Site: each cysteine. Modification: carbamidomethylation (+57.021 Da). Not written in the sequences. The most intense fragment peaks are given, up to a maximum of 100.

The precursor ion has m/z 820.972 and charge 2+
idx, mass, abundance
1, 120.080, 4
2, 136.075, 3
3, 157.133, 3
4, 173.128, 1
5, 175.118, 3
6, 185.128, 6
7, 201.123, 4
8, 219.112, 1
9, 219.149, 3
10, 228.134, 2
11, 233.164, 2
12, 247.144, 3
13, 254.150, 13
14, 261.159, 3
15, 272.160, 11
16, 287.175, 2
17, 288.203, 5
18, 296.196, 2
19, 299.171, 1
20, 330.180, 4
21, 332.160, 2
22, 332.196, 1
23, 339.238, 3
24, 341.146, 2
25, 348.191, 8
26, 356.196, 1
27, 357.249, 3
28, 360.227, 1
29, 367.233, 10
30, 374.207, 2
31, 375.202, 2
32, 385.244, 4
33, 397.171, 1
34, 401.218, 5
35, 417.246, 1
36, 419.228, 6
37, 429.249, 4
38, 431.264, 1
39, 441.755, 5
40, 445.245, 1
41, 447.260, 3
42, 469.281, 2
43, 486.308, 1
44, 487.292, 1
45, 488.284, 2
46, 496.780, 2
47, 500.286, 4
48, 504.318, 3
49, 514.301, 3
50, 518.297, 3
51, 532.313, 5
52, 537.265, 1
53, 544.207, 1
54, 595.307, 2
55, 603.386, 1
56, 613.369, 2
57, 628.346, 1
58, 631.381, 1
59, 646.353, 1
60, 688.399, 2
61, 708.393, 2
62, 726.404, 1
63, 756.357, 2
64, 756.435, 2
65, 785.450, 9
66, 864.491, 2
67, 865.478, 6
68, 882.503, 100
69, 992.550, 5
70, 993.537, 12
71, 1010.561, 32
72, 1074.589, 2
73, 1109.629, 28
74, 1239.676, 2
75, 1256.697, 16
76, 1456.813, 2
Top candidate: ALSLFVQPPSIAELR
Confidence: 0.99
Modifications: none; Elemental formula: C76H125N19O21; Monoisotopic mass: 1639.9297 Da; Intensity explained: 84%; Protein match: Guanylate kinase (gmk, A0A2M8TNA7); Residues: 119-133; Observed mass: 1639.929 Da; Residues whose order the peaks leave open: A1-L2, S10-I11
Peak annotations:
- 175.118: y1
- 288.203: y2
- 417.246: y3
- 488.284: y4
- 688.399: y6
- 785.450: y7
- 882.503: y8
- 441.755: y8++
- 1010.561: y9
- 1109.629: y10
- 1256.697: y11
- 1456.813: y13
- 185.128: b2
- 272.160: b3
- 385.244: b4
- 532.313: b5
- 631.381: b6
- 864.491: y8-H2O
- 865.478: y8-NH3
- 992.550: y9-H2O
- 993.537: y9-NH3
- 496.780: y9-H2O++
- 1239.676: y11-NH3
- 254.150: b3-H2O
- 367.233: b4-H2O
- 514.301: b5-H2O
- 613.369: b6-H2O
- 157.133: a2
- 357.249: a4
- 504.318: a5
- 603.386: a6
- 173.128: int(LS-CO)
- 201.123: int(LS)
- 219.149: int(FV-CO)
- 228.134: int(VQ)
- 233.164: int(LF-CO)
- 247.144: int(FV)
- 261.159: int(LF)
- 330.180: int(SLF-H2O)
- 348.191: int(SLF)
- 360.227: int(LFV)
- 375.202: int(FVQ)
- 447.260: int(SLFV)
- 595.307: int(PPSIAE)
- 120.080: imm(F)

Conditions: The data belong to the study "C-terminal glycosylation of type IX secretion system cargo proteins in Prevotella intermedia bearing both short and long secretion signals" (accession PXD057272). This sample is of Prevotella intermedia ATCC 25611 = DSM 20706 origin. Experimental condition: strain: ATCC 25611; medium: brain-heart infusion and tryptic soy broth with hemin, vitamin K and cysteine; time: 24 h growth. Proteins were proteolysed with trypsin. Tandem mass spectra were obtained on Orbitrap Fusion Lumos.